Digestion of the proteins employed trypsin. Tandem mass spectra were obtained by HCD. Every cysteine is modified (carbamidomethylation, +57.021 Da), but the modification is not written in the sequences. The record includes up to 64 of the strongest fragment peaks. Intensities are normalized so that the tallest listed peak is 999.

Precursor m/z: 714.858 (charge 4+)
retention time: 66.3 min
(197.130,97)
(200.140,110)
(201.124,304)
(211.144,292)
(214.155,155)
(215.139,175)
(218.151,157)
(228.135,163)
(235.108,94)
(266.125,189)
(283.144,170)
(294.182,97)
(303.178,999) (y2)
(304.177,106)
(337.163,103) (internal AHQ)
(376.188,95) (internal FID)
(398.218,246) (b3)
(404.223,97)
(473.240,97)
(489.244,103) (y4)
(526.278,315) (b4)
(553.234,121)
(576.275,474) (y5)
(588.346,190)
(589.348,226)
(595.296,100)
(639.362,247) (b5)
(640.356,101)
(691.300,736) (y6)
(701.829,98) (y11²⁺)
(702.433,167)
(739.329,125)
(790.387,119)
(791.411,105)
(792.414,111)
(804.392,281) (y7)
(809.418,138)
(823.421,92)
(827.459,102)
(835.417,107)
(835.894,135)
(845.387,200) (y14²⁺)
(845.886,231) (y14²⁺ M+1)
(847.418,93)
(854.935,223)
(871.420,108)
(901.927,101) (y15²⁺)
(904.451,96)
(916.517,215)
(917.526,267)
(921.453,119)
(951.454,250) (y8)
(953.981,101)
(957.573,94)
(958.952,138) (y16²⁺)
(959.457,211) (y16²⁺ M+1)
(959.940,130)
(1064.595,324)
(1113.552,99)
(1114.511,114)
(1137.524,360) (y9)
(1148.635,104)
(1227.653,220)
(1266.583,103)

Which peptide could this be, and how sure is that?
LFHQISTLNLSEAHQWFIDSADQR
Assignment confidence: near certain
Close rivals: n/a

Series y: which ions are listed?
y2, y4, y5, y6, y7, y8, y9, y11, y14, y15 and y16.

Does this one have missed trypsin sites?
It has none.

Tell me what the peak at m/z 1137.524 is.
m/z 1137.524: y9, the last 9 residues (WFIDSADQR), charge 1+.